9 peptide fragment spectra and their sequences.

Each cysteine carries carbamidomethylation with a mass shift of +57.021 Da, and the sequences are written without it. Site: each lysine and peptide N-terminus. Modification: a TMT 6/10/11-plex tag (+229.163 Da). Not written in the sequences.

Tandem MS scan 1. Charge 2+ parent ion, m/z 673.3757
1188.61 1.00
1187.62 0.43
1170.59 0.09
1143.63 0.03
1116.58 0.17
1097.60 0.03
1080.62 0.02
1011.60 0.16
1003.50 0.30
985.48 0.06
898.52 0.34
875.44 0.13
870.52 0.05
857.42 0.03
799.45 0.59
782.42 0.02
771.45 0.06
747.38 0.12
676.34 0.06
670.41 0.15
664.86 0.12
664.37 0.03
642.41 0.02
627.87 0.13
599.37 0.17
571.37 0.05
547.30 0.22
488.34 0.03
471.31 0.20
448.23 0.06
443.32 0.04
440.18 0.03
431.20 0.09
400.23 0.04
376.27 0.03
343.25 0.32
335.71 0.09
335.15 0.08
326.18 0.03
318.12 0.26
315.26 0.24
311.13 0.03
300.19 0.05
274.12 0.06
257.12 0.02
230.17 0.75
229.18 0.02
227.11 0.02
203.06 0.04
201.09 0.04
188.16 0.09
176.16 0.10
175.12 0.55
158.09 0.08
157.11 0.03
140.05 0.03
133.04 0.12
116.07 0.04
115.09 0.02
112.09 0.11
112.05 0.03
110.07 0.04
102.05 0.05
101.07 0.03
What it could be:
- LQQAEVLCR [near certain]
Peak assignments:
1188.61 1.00 (?)
1187.62 0.43 (?)
1170.59 0.09 (?)
1143.63 0.03 (?)
1116.58 0.17 (?)
1097.60 0.03 (?)
1080.62 0.02 (?)
1011.60 0.16 (b7)
1003.50 0.30 (y8)
985.48 0.06 (y8-H2O)
898.52 0.34 (b6)
875.44 0.13 (y7)
870.52 0.05 (a6)
857.42 0.03 (y7-H2O)
799.45 0.59 (b5)
782.42 0.02 (b5-NH3)
771.45 0.06 (a5)
747.38 0.12 (y6)
676.34 0.06 (y5)
670.41 0.15 (b4)
664.86 0.12 (prec-NH3^2)
664.37 0.03 (prec-H2O^2)
642.41 0.02 (a4)
627.87 0.13 (?)
599.37 0.17 (b3)
571.37 0.05 (a3)
547.30 0.22 (y4)
488.34 0.03 (?)
471.31 0.20 (b2)
448.23 0.06 (y3)
443.32 0.04 (a2)
440.18 0.03 (?)
431.20 0.09 (y3-NH3)
400.23 0.04 (?)
376.27 0.03 (?)
343.25 0.32 (b1)
335.71 0.09 (?)
335.15 0.08 (y2)
326.18 0.03 (?)
318.12 0.26 (y2-NH3)
315.26 0.24 (a1)
311.13 0.03 (?)
300.19 0.05 (?)
274.12 0.06 (int. LC)
257.12 0.02 (int. QQ)
230.17 0.75 (whole tag)
229.18 0.02 (?)
227.11 0.02 (?)
203.06 0.04 (?)
201.09 0.04 (int. AE)
188.16 0.09 (?)
176.16 0.10 (?)
175.12 0.55 (y1)
158.09 0.08 (y1-NH3)
157.11 0.03 (y1-H2O)
140.05 0.03 (?)
133.04 0.12 (imm. C(cam))
116.07 0.04 (?)
115.09 0.02 (?)
112.09 0.11 (imm. R-NH3)
112.05 0.03 (?)
110.07 0.04 (?)
102.05 0.05 (imm. E)
101.07 0.03 (imm. Q)

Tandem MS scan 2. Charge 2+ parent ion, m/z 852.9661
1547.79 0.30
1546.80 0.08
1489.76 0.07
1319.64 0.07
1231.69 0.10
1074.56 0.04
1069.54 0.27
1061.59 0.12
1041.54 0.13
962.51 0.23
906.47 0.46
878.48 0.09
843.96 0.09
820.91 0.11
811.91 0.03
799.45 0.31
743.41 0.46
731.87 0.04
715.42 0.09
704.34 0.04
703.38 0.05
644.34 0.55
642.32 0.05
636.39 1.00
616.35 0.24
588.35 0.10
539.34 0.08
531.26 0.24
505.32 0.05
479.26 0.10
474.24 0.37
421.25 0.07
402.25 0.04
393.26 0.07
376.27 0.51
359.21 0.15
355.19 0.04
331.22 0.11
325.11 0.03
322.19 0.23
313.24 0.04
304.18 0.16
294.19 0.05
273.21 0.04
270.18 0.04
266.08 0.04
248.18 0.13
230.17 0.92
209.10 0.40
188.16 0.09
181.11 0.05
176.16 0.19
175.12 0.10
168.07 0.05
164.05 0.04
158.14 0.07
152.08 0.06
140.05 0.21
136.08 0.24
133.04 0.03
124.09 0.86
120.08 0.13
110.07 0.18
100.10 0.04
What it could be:
- EDGLVYYPYK [near certain]
Peak assignments:
1547.79 0.30 (?)
1546.80 0.08 (?)
1489.76 0.07 (?)
1319.64 0.07 (?)
1231.69 0.10 (y8)
1074.56 0.04 (?)
1069.54 0.27 (b7)
1061.59 0.12 (y6)
1041.54 0.13 (a7)
962.51 0.23 (y5)
906.47 0.46 (b6)
878.48 0.09 (a6)
843.96 0.09 (prec-H2O^2)
820.91 0.11 (?)
811.91 0.03 (?)
799.45 0.31 (y4)
743.41 0.46 (b5)
731.87 0.04 (?)
715.42 0.09 (a5)
704.34 0.04 (?)
703.38 0.05 (?)
644.34 0.55 (b4)
642.32 0.05 (?)
636.39 1.00 (y3)
616.35 0.24 (y8^2)
588.35 0.10 (?)
539.34 0.08 (y2)
531.26 0.24 (b3)
505.32 0.05 (?)
479.26 0.10 (?)
474.24 0.37 (b2)
421.25 0.07 (?)
402.25 0.04 (?)
393.26 0.07 (?)
376.27 0.51 (y1)
359.21 0.15 (b1)
355.19 0.04 (?)
331.22 0.11 (a1)
325.11 0.03 (?)
322.19 0.23 (?)
313.24 0.04 (?)
304.18 0.16 (?)
294.19 0.05 (?)
273.21 0.04 (?)
270.18 0.04 (int. GLV)
266.08 0.04 (?)
248.18 0.13 (?)
230.17 0.92 (whole tag)
209.10 0.40 (?)
188.16 0.09 (?)
181.11 0.05 (?)
176.16 0.19 (?)
175.12 0.10 (?)
168.07 0.05 (?)
164.05 0.04 (?)
158.14 0.07 (?)
152.08 0.06 (?)
140.05 0.21 (?)
136.08 0.24 (imm. Y)
133.04 0.03 (?)
124.09 0.86 (?)
120.08 0.13 (?)
110.07 0.18 (?)
100.10 0.04 (?)

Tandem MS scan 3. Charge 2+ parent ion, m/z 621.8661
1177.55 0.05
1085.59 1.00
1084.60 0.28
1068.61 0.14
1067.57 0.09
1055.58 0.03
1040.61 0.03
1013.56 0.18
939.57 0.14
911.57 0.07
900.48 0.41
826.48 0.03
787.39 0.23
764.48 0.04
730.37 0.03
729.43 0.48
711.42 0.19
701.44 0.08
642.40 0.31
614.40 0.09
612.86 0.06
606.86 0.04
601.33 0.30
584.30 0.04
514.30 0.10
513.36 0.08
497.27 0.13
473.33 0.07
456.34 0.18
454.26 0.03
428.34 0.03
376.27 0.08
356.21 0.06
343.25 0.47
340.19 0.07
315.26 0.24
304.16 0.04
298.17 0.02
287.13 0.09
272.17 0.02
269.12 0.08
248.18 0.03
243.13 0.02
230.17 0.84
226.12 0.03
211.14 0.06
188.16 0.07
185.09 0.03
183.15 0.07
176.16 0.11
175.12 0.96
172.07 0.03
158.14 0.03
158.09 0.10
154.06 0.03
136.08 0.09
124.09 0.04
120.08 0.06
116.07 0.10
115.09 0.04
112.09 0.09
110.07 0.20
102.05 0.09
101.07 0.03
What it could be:
- LLGESPLER [near certain]
Peak assignments:
1177.55 0.05 (?)
1085.59 1.00 (?)
1084.60 0.28 (?)
1068.61 0.14 (b8)
1067.57 0.09 (?)
1055.58 0.03 (?)
1040.61 0.03 (a8)
1013.56 0.18 (?)
939.57 0.14 (b7)
911.57 0.07 (a7)
900.48 0.41 (y8)
826.48 0.03 (b6)
787.39 0.23 (y7)
764.48 0.04 (?)
730.37 0.03 (y6)
729.43 0.48 (b5)
711.42 0.19 (b5-H2O)
701.44 0.08 (a5)
642.40 0.31 (b4)
614.40 0.09 (a4)
612.86 0.06 (prec-H2O^2)
606.86 0.04 (?)
601.33 0.30 (y5)
584.30 0.04 (y5-NH3)
514.30 0.10 (y4)
513.36 0.08 (b3)
497.27 0.13 (y4-NH3)
473.33 0.07 (?)
456.34 0.18 (b2)
454.26 0.03 (?)
428.34 0.03 (a2)
376.27 0.08 (?)
356.21 0.06 (?)
343.25 0.47 (b1)
340.19 0.07 (int. PLE)
315.26 0.24 (a1)
304.16 0.04 (y2)
298.17 0.02 (int. SPL)
287.13 0.09 (y2-NH3)
272.17 0.02 (?)
269.12 0.08 (?)
248.18 0.03 (?)
243.13 0.02 (int. LE)
230.17 0.84 (whole tag)
226.12 0.03 (?)
211.14 0.06 (int. PL)
188.16 0.07 (?)
185.09 0.03 (int. SP)
183.15 0.07 (int. PL-CO)
176.16 0.11 (?)
175.12 0.96 (y1)
172.07 0.03 (?)
158.14 0.03 (?)
158.09 0.10 (y1-NH3)
154.06 0.03 (?)
136.08 0.09 (?)
124.09 0.04 (?)
120.08 0.06 (?)
116.07 0.10 (?)
115.09 0.04 (?)
112.09 0.09 (imm. R-NH3)
110.07 0.20 (?)
102.05 0.09 (imm. E)
101.07 0.03 (?)

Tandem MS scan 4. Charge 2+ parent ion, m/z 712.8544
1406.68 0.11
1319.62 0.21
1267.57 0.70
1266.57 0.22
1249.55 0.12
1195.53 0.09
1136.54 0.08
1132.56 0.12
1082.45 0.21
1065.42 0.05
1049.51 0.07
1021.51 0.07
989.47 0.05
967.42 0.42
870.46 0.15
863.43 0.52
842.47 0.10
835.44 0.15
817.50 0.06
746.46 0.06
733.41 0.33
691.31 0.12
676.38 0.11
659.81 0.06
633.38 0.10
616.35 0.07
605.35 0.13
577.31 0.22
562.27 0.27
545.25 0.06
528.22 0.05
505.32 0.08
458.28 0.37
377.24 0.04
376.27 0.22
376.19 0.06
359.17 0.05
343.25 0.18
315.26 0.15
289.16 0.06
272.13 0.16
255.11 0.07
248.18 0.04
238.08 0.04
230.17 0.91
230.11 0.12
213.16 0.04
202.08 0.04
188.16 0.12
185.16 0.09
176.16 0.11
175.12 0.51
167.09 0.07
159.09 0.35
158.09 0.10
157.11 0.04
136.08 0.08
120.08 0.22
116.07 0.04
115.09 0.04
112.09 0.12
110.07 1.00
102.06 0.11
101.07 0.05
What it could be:
- LDFEEWSNR [near certain]
Peak assignments:
1406.68 0.11 (?)
1319.62 0.21 (?)
1267.57 0.70 (?)
1266.57 0.22 (?)
1249.55 0.12 (?)
1195.53 0.09 (?)
1136.54 0.08 (b7)
1132.56 0.12 (?)
1082.45 0.21 (y8)
1065.42 0.05 (y8-NH3)
1049.51 0.07 (b6)
1021.51 0.07 (a6)
989.47 0.05 (?)
967.42 0.42 (y7)
870.46 0.15 (?)
863.43 0.52 (b5)
842.47 0.10 (?)
835.44 0.15 (a5)
817.50 0.06 (?)
746.46 0.06 (?)
733.41 0.33 (?)
691.31 0.12 (y5)
676.38 0.11 (?)
659.81 0.06 (?)
633.38 0.10 (?)
616.35 0.07 (?)
605.35 0.13 (b3)
577.31 0.22 (?)
562.27 0.27 (y4)
545.25 0.06 (y4-NH3)
528.22 0.05 (?)
505.32 0.08 (?)
458.28 0.37 (b2)
377.24 0.04 (?)
376.27 0.22 (?)
376.19 0.06 (y3)
359.17 0.05 (y3-NH3)
343.25 0.18 (b1)
315.26 0.15 (a1)
289.16 0.06 (y2)
272.13 0.16 (y2-NH3)
255.11 0.07 (?)
248.18 0.04 (?)
238.08 0.04 (?)
230.17 0.91 (whole tag)
230.11 0.12 (?)
213.16 0.04 (?)
202.08 0.04 (?)
188.16 0.12 (?)
185.16 0.09 (?)
176.16 0.11 (?)
175.12 0.51 (y1)
167.09 0.07 (?)
159.09 0.35 (imm. W)
158.09 0.10 (y1-NH3)
157.11 0.04 (y1-H2O)
136.08 0.08 (?)
120.08 0.22 (imm. F)
116.07 0.04 (?)
115.09 0.04 (?)
112.09 0.12 (imm. R-NH3)
110.07 1.00 (?)
102.06 0.11 (imm. E)
101.07 0.05 (?)

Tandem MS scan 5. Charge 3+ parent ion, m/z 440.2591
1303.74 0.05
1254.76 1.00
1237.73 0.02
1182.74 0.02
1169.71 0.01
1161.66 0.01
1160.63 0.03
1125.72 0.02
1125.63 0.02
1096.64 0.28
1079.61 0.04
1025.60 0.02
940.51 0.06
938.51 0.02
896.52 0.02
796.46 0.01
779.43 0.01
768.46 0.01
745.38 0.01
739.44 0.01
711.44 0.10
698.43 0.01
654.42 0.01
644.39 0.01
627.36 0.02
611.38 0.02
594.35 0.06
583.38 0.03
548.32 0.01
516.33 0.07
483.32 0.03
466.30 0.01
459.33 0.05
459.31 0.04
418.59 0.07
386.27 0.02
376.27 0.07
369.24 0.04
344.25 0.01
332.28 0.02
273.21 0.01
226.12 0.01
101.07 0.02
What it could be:
- RPQQGM[+15.9949]K [very likely]
Peak assignments:
1303.74 0.05 (?)
1254.76 1.00 (?)
1237.73 0.02 (?)
1182.74 0.02 (?)
1169.71 0.01 (?)
1161.66 0.01 (?)
1160.63 0.03 (?)
1125.72 0.02 (?)
1125.63 0.02 (?)
1096.64 0.28 (?)
1079.61 0.04 (?)
1025.60 0.02 (?)
940.51 0.06 (?)
938.51 0.02 (?)
896.52 0.02 (?)
796.46 0.01 (b5)
779.43 0.01 (b5-NH3)
768.46 0.01 (a5)
745.38 0.01 (?)
739.44 0.01 (b4)
711.44 0.10 (a4)
698.43 0.01 (?)
654.42 0.01 (?)
644.39 0.01 (y4-CH4SO)
627.36 0.02 (?)
611.38 0.02 (b3)
594.35 0.06 (b3-NH3)
583.38 0.03 (a3)
548.32 0.01 (?)
516.33 0.07 (y3-CH4SO)
483.32 0.03 (b2)
466.30 0.01 (b2-NH3)
459.33 0.05 (?)
459.31 0.04 (y2-CH4SO)
418.59 0.07 (?)
386.27 0.02 (b1)
376.27 0.07 (y1)
369.24 0.04 (?)
344.25 0.01 (?)
332.28 0.02 (?)
273.21 0.01 (?)
226.12 0.01 (?)
101.07 0.02 (imm. Q)

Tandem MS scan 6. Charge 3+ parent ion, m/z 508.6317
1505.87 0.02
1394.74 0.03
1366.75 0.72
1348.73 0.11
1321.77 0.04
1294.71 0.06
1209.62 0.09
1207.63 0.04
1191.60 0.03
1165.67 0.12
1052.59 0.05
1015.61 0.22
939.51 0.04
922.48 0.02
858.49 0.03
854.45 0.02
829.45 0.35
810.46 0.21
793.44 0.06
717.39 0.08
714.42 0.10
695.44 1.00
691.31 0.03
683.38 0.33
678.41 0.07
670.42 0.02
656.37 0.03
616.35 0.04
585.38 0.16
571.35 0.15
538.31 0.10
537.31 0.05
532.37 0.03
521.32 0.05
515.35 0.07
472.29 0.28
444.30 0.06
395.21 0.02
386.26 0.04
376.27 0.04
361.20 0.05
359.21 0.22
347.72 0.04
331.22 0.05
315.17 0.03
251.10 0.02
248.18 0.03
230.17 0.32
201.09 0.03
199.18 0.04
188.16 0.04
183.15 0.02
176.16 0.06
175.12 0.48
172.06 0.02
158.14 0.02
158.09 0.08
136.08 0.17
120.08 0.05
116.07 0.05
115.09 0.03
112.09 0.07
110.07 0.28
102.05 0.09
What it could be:
- EIIEDYKR [near certain]
Peak assignments:
1505.87 0.02 (?)
1394.74 0.03 (?)
1366.75 0.72 (?)
1348.73 0.11 (?)
1321.77 0.04 (?)
1294.71 0.06 (?)
1209.62 0.09 (?)
1207.63 0.04 (?)
1191.60 0.03 (?)
1165.67 0.12 (y7)
1052.59 0.05 (y6)
1015.61 0.22 (?)
939.51 0.04 (y5)
922.48 0.02 (y5-NH3)
858.49 0.03 (?)
854.45 0.02 (?)
829.45 0.35 (b5)
810.46 0.21 (y4)
793.44 0.06 (y4-NH3)
717.39 0.08 (?)
714.42 0.10 (b4)
695.44 1.00 (y3)
691.31 0.03 (?)
683.38 0.33 (?)
678.41 0.07 (y3-NH3)
670.42 0.02 (?)
656.37 0.03 (?)
616.35 0.04 (?)
585.38 0.16 (b3)
571.35 0.15 (?)
538.31 0.10 (?)
537.31 0.05 (?)
532.37 0.03 (y2)
521.32 0.05 (int. YK)
515.35 0.07 (y2-NH3)
472.29 0.28 (b2)
444.30 0.06 (a2)
395.21 0.02 (?)
386.26 0.04 (?)
376.27 0.04 (?)
361.20 0.05 (?)
359.21 0.22 (b1)
347.72 0.04 (?)
331.22 0.05 (a1)
315.17 0.03 (?)
251.10 0.02 (?)
248.18 0.03 (?)
230.17 0.32 (whole tag)
201.09 0.03 (?)
199.18 0.04 (?)
188.16 0.04 (?)
183.15 0.02 (?)
176.16 0.06 (?)
175.12 0.48 (y1)
172.06 0.02 (?)
158.14 0.02 (?)
158.09 0.08 (y1-NH3)
136.08 0.17 (imm. Y)
120.08 0.05 (?)
116.07 0.05 (?)
115.09 0.03 (?)
112.09 0.07 (imm. R-NH3)
110.07 0.28 (?)
102.05 0.09 (imm. E)

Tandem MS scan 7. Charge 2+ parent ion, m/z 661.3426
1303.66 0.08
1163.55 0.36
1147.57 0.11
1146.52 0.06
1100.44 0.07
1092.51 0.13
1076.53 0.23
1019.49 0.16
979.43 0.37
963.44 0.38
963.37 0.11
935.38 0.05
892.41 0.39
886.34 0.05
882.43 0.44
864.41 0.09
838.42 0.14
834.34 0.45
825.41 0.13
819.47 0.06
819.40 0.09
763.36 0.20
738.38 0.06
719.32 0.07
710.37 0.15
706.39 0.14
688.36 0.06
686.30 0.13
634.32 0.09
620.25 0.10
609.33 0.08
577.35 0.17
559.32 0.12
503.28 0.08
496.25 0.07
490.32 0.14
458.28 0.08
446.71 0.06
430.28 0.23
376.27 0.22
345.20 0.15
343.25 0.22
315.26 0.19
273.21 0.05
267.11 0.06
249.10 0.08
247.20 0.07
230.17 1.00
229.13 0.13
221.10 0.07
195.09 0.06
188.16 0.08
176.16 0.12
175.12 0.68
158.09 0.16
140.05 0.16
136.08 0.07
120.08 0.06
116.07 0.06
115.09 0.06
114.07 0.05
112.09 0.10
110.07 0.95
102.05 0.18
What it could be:
- ICMEEALAR [near certain]
Peak assignments:
1303.66 0.08 (?)
1163.55 0.36 (?)
1147.57 0.11 (b8)
1146.52 0.06 (?)
1100.44 0.07 (?)
1092.51 0.13 (?)
1076.53 0.23 (b7)
1019.49 0.16 (?)
979.43 0.37 (y8)
963.44 0.38 (b6)
963.37 0.11 (?)
935.38 0.05 (?)
892.41 0.39 (b5)
886.34 0.05 (?)
882.43 0.44 (?)
864.41 0.09 (a5)
838.42 0.14 (?)
834.34 0.45 (?)
825.41 0.13 (?)
819.47 0.06 (?)
819.40 0.09 (y7)
763.36 0.20 (b4)
738.38 0.06 (?)
719.32 0.07 (?)
710.37 0.15 (?)
706.39 0.14 (?)
688.36 0.06 (y6)
686.30 0.13 (?)
634.32 0.09 (b3)
620.25 0.10 (?)
609.33 0.08 (?)
577.35 0.17 (?)
559.32 0.12 (y5)
503.28 0.08 (b2)
496.25 0.07 (?)
490.32 0.14 (?)
458.28 0.08 (?)
446.71 0.06 (?)
430.28 0.23 (y4)
376.27 0.22 (?)
345.20 0.15 (?)
343.25 0.22 (b1)
315.26 0.19 (a1)
273.21 0.05 (?)
267.11 0.06 (?)
249.10 0.08 (?)
247.20 0.07 (?)
230.17 1.00 (whole tag)
229.13 0.13 (y2-NH3)
221.10 0.07 (?)
195.09 0.06 (?)
188.16 0.08 (?)
176.16 0.12 (?)
175.12 0.68 (y1)
158.09 0.16 (y1-NH3)
140.05 0.16 (?)
136.08 0.07 (?)
120.08 0.06 (?)
116.07 0.06 (?)
115.09 0.06 (?)
114.07 0.05 (?)
112.09 0.10 (imm. R-NH3)
110.07 0.95 (?)
102.05 0.18 (imm. E)

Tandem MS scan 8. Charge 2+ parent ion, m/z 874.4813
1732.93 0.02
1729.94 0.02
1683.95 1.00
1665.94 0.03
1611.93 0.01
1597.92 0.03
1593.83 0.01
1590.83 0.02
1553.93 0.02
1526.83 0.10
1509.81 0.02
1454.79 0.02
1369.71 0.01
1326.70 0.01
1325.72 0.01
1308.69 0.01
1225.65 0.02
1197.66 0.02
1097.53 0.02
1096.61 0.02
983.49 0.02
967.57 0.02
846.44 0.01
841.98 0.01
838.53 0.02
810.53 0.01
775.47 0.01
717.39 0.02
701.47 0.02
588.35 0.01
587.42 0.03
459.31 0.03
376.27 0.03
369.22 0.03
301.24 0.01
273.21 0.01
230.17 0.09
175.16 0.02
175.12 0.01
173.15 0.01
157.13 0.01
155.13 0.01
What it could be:
- KNHEEEM[+15.9949]K [very likely]
Peak assignments:
1732.93 0.02 (?)
1729.94 0.02 (?)
1683.95 1.00 (?)
1665.94 0.03 (?)
1611.93 0.01 (?)
1597.92 0.03 (?)
1593.83 0.01 (?)
1590.83 0.02 (?)
1553.93 0.02 (?)
1526.83 0.10 (?)
1509.81 0.02 (?)
1454.79 0.02 (?)
1369.71 0.01 (?)
1326.70 0.01 (?)
1325.72 0.01 (?)
1308.69 0.01 (b7-CH4SO)
1225.65 0.02 (b6)
1197.66 0.02 (a6)
1097.53 0.02 (y7-CH4SO)
1096.61 0.02 (b5)
983.49 0.02 (y6-CH4SO)
967.57 0.02 (b4)
846.44 0.01 (y5-CH4SO)
841.98 0.01 (?)
838.53 0.02 (b3)
810.53 0.01 (a3)
775.47 0.01 (?)
717.39 0.02 (y4-CH4SO)
701.47 0.02 (b2)
588.35 0.01 (y3-CH4SO)
587.42 0.03 (b1)
459.31 0.03 (y2-CH4SO)
376.27 0.03 (y1)
369.22 0.03 (?)
301.24 0.01 (?)
273.21 0.01 (?)
230.17 0.09 (whole tag)
175.16 0.02 (?)
175.12 0.01 (?)
173.15 0.01 (?)
157.13 0.01 (?)
155.13 0.01 (?)

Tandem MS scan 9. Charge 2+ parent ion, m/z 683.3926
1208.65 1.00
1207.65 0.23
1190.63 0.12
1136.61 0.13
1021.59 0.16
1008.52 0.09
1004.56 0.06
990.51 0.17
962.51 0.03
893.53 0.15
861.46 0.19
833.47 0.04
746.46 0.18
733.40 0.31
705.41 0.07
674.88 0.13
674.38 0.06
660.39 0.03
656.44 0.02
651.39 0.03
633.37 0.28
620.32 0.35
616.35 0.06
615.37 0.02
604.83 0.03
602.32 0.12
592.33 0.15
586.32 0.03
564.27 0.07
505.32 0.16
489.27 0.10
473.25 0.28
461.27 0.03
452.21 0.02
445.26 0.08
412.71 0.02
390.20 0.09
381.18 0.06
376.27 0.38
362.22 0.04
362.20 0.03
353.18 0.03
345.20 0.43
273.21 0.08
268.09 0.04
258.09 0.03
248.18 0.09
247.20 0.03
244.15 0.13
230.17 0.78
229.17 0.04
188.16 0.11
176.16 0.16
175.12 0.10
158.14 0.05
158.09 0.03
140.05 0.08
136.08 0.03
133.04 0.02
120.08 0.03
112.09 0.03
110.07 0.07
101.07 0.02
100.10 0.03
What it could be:
- DQFIQEK [near certain]
Peak assignments:
1208.65 1.00 (?)
1207.65 0.23 (?)
1190.63 0.12 (?)
1136.61 0.13 (?)
1021.59 0.16 (y6)
1008.52 0.09 (?)
1004.56 0.06 (y6-NH3)
990.51 0.17 (b6)
962.51 0.03 (a6)
893.53 0.15 (y5)
861.46 0.19 (b5)
833.47 0.04 (a5)
746.46 0.18 (y4)
733.40 0.31 (b4)
705.41 0.07 (a4)
674.88 0.13 (prec-NH3^2)
674.38 0.06 (prec-H2O^2)
660.39 0.03 (?)
656.44 0.02 (?)
651.39 0.03 (?)
633.37 0.28 (y3)
620.32 0.35 (b3)
616.35 0.06 (y3-NH3)
615.37 0.02 (y3-H2O)
604.83 0.03 (?)
602.32 0.12 (?)
592.33 0.15 (a3)
586.32 0.03 (?)
564.27 0.07 (?)
505.32 0.16 (y2)
489.27 0.10 (?)
473.25 0.28 (b2)
461.27 0.03 (?)
452.21 0.02 (?)
445.26 0.08 (a2)
412.71 0.02 (?)
390.20 0.09 (?)
381.18 0.06 (?)
376.27 0.38 (y1)
362.22 0.04 (?)
362.20 0.03 (?)
353.18 0.03 (?)
345.20 0.43 (b1)
273.21 0.08 (?)
268.09 0.04 (?)
258.09 0.03 (?)
248.18 0.09 (?)
247.20 0.03 (?)
244.15 0.13 (?)
230.17 0.78 (whole tag)
229.17 0.04 (?)
188.16 0.11 (?)
176.16 0.16 (?)
175.12 0.10 (?)
158.14 0.05 (?)
158.09 0.03 (?)
140.05 0.08 (?)
136.08 0.03 (?)
133.04 0.02 (?)
120.08 0.03 (imm. F)
112.09 0.03 (?)
110.07 0.07 (?)
101.07 0.02 (imm. Q)
100.10 0.03 (?)

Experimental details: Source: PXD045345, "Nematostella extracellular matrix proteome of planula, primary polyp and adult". The specimen is from Nematostella vectensis. Peptides were produced with trypsin as the protease. Note that the instrument was Q Exactive.